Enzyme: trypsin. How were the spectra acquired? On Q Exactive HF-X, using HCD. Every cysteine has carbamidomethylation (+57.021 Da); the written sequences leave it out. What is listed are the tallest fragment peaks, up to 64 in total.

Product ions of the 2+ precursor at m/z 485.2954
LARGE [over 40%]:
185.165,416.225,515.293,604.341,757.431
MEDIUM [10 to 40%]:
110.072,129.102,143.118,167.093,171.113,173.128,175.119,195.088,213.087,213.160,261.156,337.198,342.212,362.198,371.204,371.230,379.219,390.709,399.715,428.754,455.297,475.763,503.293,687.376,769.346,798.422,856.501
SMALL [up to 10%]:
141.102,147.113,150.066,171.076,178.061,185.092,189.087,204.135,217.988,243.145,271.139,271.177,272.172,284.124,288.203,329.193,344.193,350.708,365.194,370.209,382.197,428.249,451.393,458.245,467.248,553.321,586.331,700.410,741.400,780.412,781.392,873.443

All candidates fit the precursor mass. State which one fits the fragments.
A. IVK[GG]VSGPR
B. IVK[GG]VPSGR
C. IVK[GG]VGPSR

A. Matched b and y ions per candidate: 11 for A, 9 for B and 9 for C.

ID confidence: confident, 99%
Marked peaks: y1 at 175.119, a2 at 185.165, b2 at 213.160, y2 at 272.172, y3 at 329.193, y6^2 at 379.219, y4 at 416.225, y7^2 at 428.754, b3 at 455.297, y5 at 515.293, y6 at 757.431, y7 at 856.501